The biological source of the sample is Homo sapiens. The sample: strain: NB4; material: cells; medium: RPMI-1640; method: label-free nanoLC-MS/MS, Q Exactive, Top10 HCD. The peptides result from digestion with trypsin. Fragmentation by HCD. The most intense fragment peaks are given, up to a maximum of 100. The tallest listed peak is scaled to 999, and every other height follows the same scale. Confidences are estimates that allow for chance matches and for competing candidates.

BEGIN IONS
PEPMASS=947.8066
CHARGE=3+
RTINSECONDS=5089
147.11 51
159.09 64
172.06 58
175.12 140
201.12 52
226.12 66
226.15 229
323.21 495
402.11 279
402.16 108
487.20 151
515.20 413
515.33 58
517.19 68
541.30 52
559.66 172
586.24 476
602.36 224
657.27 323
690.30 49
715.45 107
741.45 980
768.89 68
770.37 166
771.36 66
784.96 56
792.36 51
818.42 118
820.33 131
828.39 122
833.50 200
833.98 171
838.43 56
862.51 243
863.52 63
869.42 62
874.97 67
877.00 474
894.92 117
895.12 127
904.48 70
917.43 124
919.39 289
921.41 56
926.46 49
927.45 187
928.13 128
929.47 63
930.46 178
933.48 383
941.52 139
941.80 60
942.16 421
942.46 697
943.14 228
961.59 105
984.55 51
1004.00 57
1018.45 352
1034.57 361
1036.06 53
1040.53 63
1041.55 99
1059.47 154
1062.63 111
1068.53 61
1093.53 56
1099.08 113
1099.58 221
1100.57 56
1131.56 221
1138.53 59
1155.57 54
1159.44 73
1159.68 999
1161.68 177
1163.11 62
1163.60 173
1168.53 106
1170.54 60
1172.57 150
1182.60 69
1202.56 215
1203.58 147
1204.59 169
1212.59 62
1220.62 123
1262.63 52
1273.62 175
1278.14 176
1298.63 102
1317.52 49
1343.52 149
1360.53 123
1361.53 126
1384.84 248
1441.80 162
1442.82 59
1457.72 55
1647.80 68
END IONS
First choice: (carb)-DKDDQEWESPSPPKPTVFISGVIAR (high)
Elemental formula: C126H193N33O42
Precursor mass error: -0.0 ppm
Matched intensity: 40%
Protein: Death-associated protein 1 (DAP, P51397)
Protein's organism: Homo sapiens
Observed mass: 2840.398 Da
Residues whose order the peaks leave open: P13-K14, G21-I23
Labelled peaks: 175.12 -> y1, 515.33 -> y5, 602.36 -> y6, 715.45 -> y7, 862.51 -> y8, 961.59 -> y9, 1062.63 -> y10, 1159.68 -> y11, 1384.84 -> y13, 741.45 -> y14++, 784.96 -> y15++, 833.50 -> y16++, 877.00 -> y17++, 941.52 -> y18++, 1034.57 -> y19++, 1099.08 -> y20++, 1163.11 -> y21++, 1220.62 -> y22++, 1278.14 -> y23++, 895.12 -> y24+++, 402.16 -> b3, 517.19 -> b4, 1360.53 -> b11, 1298.63 -> b23++, 1159.44 -> b9-NH3, 1343.52 -> b11-NH3, 941.80 -> p-H2O+++, 323.21 -> int(PPK), 159.09 -> imm. W, 1099.58 -> y20++ M+1, 1361.53 -> b11 M+1